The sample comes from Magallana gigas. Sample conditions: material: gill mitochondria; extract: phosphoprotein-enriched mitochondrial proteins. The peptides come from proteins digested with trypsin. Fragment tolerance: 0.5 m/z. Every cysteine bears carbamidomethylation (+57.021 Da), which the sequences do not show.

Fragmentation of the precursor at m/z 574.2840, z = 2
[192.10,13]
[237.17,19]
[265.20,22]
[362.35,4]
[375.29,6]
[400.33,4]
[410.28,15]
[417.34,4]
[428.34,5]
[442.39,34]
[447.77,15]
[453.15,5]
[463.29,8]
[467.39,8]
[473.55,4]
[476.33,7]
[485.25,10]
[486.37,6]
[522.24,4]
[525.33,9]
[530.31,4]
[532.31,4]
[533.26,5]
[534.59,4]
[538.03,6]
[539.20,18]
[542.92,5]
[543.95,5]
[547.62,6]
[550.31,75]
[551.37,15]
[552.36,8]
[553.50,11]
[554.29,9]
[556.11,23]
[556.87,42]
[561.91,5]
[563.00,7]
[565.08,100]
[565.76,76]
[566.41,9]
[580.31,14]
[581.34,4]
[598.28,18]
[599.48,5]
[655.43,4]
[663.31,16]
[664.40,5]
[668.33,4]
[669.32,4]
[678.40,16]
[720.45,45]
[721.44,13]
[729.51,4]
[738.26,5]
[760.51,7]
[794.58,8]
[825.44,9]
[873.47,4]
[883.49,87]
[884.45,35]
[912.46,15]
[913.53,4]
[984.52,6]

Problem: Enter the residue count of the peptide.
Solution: Number of residues: 10.

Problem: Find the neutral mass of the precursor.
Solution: Taking the proton mass 1.00728 off the m/z and then multiplying by 2 gives 1146.553 Da.

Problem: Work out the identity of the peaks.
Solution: y3+ (362.35), y4+ (463.29), y5+ (550.31), y6+ (663.31), y7+ (720.45), y8+ (883.49), y8++ (442.39), b2+ (265.20), b3+ (428.34), b4+ (485.25), b5+ (598.28), y5-H2O+ (532.31), y5-NH3+ (533.26), b3-H2O+ (410.28), b5-H2O+ (580.31), a2+ (237.17), a3+ (400.33), parent-H2O++ (565.08), y5+ M+1 (551.37), b5-H2O+ M+1 (581.34), b5+ M+1 (599.48), y6+ M+1 (664.40), y7+ M+1 (721.44), y8+ M+1 (884.45)

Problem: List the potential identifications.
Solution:
1. YTYGISTNTK (confidence 0.99)

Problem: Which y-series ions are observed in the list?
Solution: y3, y4, y5, y6, y7 and y8.

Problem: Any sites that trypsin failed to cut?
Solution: None.